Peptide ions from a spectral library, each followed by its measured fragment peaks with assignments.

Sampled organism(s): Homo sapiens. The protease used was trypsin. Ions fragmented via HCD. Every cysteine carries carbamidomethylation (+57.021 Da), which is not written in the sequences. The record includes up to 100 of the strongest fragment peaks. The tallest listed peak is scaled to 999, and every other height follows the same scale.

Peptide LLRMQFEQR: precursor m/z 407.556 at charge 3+
933.454, 11; 838.383, 62 (y6); 821.368, 12; 809.488, 28; 805.396, 69; 803.349, 22; 788.374, 19; 777.407, 12; 776.384, 40; 725.358, 60
707.345, 34 (y5); 692.316, 43; 690.319, 52 (y5-NH3); 672.425, 25; 669.347, 22; 668.334, 54; 663.308, 29; 642.374, 119 (b5); 641.320, 12; 614.378, 23 (a5)
597.301, 228; 579.288, 230 (y4); 569.301, 32; 559.346, 25; 554.289, 999 (y8^2+); 545.776, 262 (y8-NH3^2+); 545.287, 49 (y8-H2O^2+); 537.268, 12; 536.774, 31; 531.345, 20
529.290, 56 (int. LRMQ); 514.317, 41 (b4); 511.286, 86; 502.286, 36; 501.298, 11; 497.747, 535 (y7^2+); 489.233, 124 (y7-NH3^2+); 486.324, 11 (a4); 483.224, 11; 480.723, 24
465.214, 10; 462.756, 11; 451.196, 25; 444.234, 11; 432.218, 169 (y3); 425.219, 11; 418.258, 30; 416.205, 19 (int. RMQ); 414.209, 49 (y3-H2O); 405.248, 71
401.212, 50; 388.211, 24; 383.275, 75 (b3); 381.227, 36; 372.714, 32; 370.699, 19; 350.145, 25; 341.191, 30; 321.690, 11 (b5^2+); 310.174, 21
307.692, 11; 305.173, 23; 304.128, 34; 303.177, 315 (y2); 299.154, 68; 294.180, 47; 286.149, 37 (y2-NH3); 285.166, 11 (y2-H2O); 270.190, 22 (int. LR); 267.115, 11
266.174, 67; 253.165, 55; 250.117, 11; 249.636, 25; 249.122, 22; 246.181, 10; 227.174, 28 (b2); 219.662, 31; 216.097, 59; 203.066, 47
199.180, 149 (a2); 195.075, 20; 192.141, 25 (b3^2+); 175.119, 110 (y1); 175.071, 66; 173.128, 10; 171.076, 64; 158.092, 20 (y1-NH3); 157.060, 91; 147.112, 82
145.061, 211; 136.075, 35; 131.081, 10; 130.086, 59; 129.102, 65; 120.081, 151 (imm F); 117.066, 44; 115.086, 26; 115.050, 38; 110.071, 24
Estimated confidence: very high

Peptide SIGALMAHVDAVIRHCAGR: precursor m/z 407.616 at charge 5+
796.899, 35 (y14^2+); 731.379, 173 (y13^2+); 695.860, 155 (y12^2+); 627.330, 360 (y11^2+); 600.268, 21 (y5); 577.796, 261 (y10^2+); 569.296, 294 (y15^3+); 563.619, 15; 556.345, 25; 531.601, 379 (y14^3+)
520.283, 144 (y9^2+); 519.924, 24; 487.921, 274 (y13^3+); 484.764, 20 (y8^2+); 464.243, 363 (y12^3+); 463.208, 14 (y4); 453.227, 18 (int. LMAH); 435.229, 42 (y7^2+); 427.474, 15; 427.222, 26
425.235, 15; 340.143, 61 (int. MAH); 308.172, 19 (int. AHV); 278.676, 15; 245.132, 49 (int. LM); 242.150, 51 (int. IGA); 237.135, 27 (int. HV); 217.137, 96 (int. LM-CO); 209.140, 27 (int. HV-CO); 209.103, 90 (int. AH)
201.123, 99 (b2); 197.128, 21; 192.077, 29; 186.222, 23; 185.128, 14 (int. AL); 181.109, 31 (int. AH-CO); 177.112, 34; 175.119, 17 (y1); 175.091, 24; 173.129, 999 (a2)
169.134, 89; 157.134, 56 (int. AL-CO); 133.086, 39; 129.102, 26; 129.066, 107 (int. GA); 128.107, 87; 120.081, 49; 110.072, 128 (imm H); 105.066, 23; 104.053, 38 (imm M)
101.071, 256 (int. GA-CO); 101.061, 62
Estimated confidence: very high

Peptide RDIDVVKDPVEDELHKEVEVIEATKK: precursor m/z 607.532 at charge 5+
1404.702, 37; 1305.645, 34; 1208.596, 52; 1145.655, 34 (y10); 1047.568, 32; 999.042, 31; 980.492, 34; 949.509, 77 (y16^2+ isotope); 949.012, 47 (y16^2+); 941.519, 205 (b8)
918.537, 46 (y8 isotope); 917.538, 44 (y8); 884.483, 36 (y15^2+); 881.449, 44; 880.964, 57; 867.454, 29; 826.489, 138 (b7); 812.425, 49 (b14^2+); 788.497, 120 (y7); 787.420, 38
787.076, 32; 782.749, 302 (b20^3+ isotope); 782.415, 183 (b20^3+); 779.425, 42 (y20^3+); 776.741, 43; 773.419, 76; 773.081, 28; 767.401, 29; 755.882, 71 (b13^2+); 749.390, 233 (b19^3+)
744.054, 50; 743.382, 30; 736.728, 44 (y19^3+); 715.417, 55; 710.365, 47; 706.709, 84; 706.392, 74; 705.911, 65 (y12^2+); 702.862, 42; 698.716, 60
698.391, 567 (b6); 697.386, 31; 691.360, 68 (b12^2+); 689.428, 519 (y6); 673.686, 44; 670.396, 109 (a6); 637.373, 40 (y11^2+); 633.848, 45 (b11^2+); 630.339, 36 (b16^3+); 623.322, 29
599.322, 397 (b5); 590.328, 29; 587.312, 57; 587.061, 57; 585.332, 34; 580.314, 76; 580.065, 72; 576.342, 999 (y5); 569.322, 93 (b10^2+); 562.545, 32
562.295, 40; 558.333, 235 (y5-H2O); 552.338, 143; 551.984, 30; 551.336, 132; 540.319, 32; 519.789, 91 (b9^2+); 500.252, 507 (b4); 471.262, 379 (b8^2+); 462.255, 64 (b8-H2O^2+)
447.298, 441 (y4); 441.201, 75 (int. DPVE); 430.234, 49 (int. EATK); 429.288, 59 (y4-H2O); 394.752, 41 (y7^2+); 394.213, 29; 376.259, 147 (y3); 345.217, 174 (y6^2+); 312.158, 35 (int. DPV); 288.675, 31 (y5^2+)
279.670, 106 (y5-H2O^2+); 277.122, 38; 275.211, 104 (y2); 272.138, 42 (b2); 244.134, 33 (int. KD); 243.137, 64 (int. EL); 230.153, 156 (int. TK); 229.121, 47 (int. DI); 226.121, 45; 215.141, 53 (int. EL-CO)
213.090, 35 (int. DP); 201.126, 67 (int. DI-CO); 197.131, 43 (int. PV); 185.167, 40; 183.115, 32; 169.136, 97 (int. PV-CO); 147.115, 82 (y1); 130.088, 59 (y1-NH3); 129.104, 550 (y1-H2O); 110.073, 63 (imm H)
Estimated confidence: very high

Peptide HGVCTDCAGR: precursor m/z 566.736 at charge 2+
995.404, 815 (y9); 976.360, 13; 938.382, 365 (y8); 938.279, 16; 901.331, 15 (b8); 839.314, 423 (y7); 822.284, 13 (y7-NH3); 679.284, 97 (y6); 670.264, 103 (b6); 578.236, 51 (y5)
557.775, 12; 557.729, 235 (precursor-H2O^2+); 549.221, 13; 521.231, 38; 515.332, 15; 507.200, 11; 463.209, 223 (y4); 454.188, 33 (b4); 420.160, 39 (y7^2+); 411.154, 11 (y7-H2O^2+)
303.178, 12 (y3); 294.156, 185 (b3); 276.146, 152 (b3-H2O); 266.162, 11 (a3); 240.098, 12; 239.114, 11; 215.113, 10 (y2-NH3); 210.427, 139; 195.088, 523 (b2); 195.078, 16
175.119, 50 (y1); 167.093, 56 (a2); 158.093, 16 (y1-NH3); 138.066, 71; 133.043, 12 (imm C(cam)); 129.103, 15; 122.071, 10; 112.087, 11 (imm R-NH3); 110.072, 999 (imm H)
Estimated confidence: very high

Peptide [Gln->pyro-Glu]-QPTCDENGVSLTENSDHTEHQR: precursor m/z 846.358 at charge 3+
2374.580, 48; 2190.588, 45; 1768.065, 45; 1165.483, 58; 1114.462, 49 (y19^2+); 1106.459, 51 (y9-NH3); 1034.450, 513 (y18^2+); 1025.935, 200 (y18-NH3^2+); 1017.448, 47; 1009.437, 50 (y8)
976.939, 381 (y17^2+); 968.432, 315 (y17-NH3^2+); 967.929, 198 (y17-H2O^2+); 959.929, 52; 912.416, 634 (y16^2+); 903.904, 165 (y16-NH3^2+); 885.299, 301 (b8); 855.394, 804 (y15^2+); 840.696, 175; 840.370, 54
840.050, 66; 837.370, 78; 834.679, 48; 826.881, 168 (y14^2+); 818.384, 56; 813.059, 170; 807.388, 209 (y6); 777.660, 47; 777.350, 999 (y13^2+); 768.341, 159 (y13-H2O^2+)
760.338, 53; 743.653, 61; 737.641, 66; 733.833, 248 (y12^2+); 731.967, 56; 725.978, 43; 677.293, 354 (y11^2+); 674.330, 485; 670.326, 65 (y5); 626.771, 89 (y10^2+)
585.196, 242 (b5); 562.247, 62 (y9^2+); 552.435, 41; 506.153, 40 (int. TCDE); 494.187, 158; 470.173, 69 (b4); 442.174, 58 (a4); 440.237, 60 (y3); 439.114, 50; 387.703, 43
383.161, 35; 377.114, 167 (int. TCD); 361.154, 39; 341.144, 45; 327.167, 53; 315.615, 36; 310.140, 76 (b3); 306.905, 40; 297.933, 39; 276.065, 154 (int. CD)
262.086, 88 (int. TC); 261.075, 42; 257.125, 95; 253.873, 39; 248.133, 38; 209.093, 42 (b2); 192.241, 35; 160.005, 46; 153.066, 40; 148.503, 39
142.244, 43; 133.044, 53 (imm C(cam)); 119.082, 67; 103.020, 37; 101.072, 39 (imm Q)
Estimated confidence: very high